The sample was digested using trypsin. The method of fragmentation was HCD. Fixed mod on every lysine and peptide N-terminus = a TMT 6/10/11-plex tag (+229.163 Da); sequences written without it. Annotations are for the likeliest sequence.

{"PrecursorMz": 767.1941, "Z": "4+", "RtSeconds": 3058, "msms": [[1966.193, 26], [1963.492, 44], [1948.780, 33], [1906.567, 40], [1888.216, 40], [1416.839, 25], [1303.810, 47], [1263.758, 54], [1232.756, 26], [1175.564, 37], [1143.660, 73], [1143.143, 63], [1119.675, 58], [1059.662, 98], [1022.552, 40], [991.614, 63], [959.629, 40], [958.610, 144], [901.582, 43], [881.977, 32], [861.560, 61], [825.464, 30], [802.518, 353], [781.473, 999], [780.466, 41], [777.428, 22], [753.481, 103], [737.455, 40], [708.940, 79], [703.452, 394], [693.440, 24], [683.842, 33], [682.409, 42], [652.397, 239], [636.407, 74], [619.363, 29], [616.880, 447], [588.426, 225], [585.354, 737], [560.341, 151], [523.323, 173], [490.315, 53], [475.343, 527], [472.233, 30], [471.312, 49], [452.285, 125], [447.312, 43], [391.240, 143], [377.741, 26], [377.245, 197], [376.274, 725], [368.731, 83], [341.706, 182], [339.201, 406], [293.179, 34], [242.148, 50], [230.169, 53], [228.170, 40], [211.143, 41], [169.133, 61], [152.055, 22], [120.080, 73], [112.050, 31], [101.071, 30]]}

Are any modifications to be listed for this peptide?
No, nothing to report.

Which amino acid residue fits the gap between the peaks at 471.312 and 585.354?
For a gap of 114.042, the match is asparagine (N), with residue mass 114.043.

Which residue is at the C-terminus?
K, that is, lysine.

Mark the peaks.
y1+ 376.274, y2+ 475.343, y3+ 588.426, y4+ 703.452, y5+ 802.518, y6+ 901.582, y7+ 958.610, y8+ 1059.662, y10+ 1263.758, y14++ 825.464, y15++ 881.977, y20++ 1143.143, b3+ 471.312, b4+ 585.354, b5+ 682.409, b6+ 781.473, b8+ 991.614, b9+ 1119.675, b10+ 1232.756, b11+ 1303.810, a6+ 753.481, internal-PL 211.143, internal-LQ 242.148, internal-PLQ 339.201, internal-PLQL 452.285, internal-PLQLA 523.323, internal-PLQLAI 636.407, immonium Q 101.071, immonium F 120.080, cleaved tag 230.169

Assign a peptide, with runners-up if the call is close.
LGANPVPLQLAIGAEEGFTGVVDLVK
Certainty: 90%

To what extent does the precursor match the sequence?
Theoretical m/z = 767.1967, thus error = -3.4 ppm.

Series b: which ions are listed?
b3, b4, b5, b6, b8, b9, b10 and b11.

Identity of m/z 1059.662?
The peak at m/z 1059.662 belongs to y8+, i.e. the last 8 residues (TGVVDLVK), charge 1+.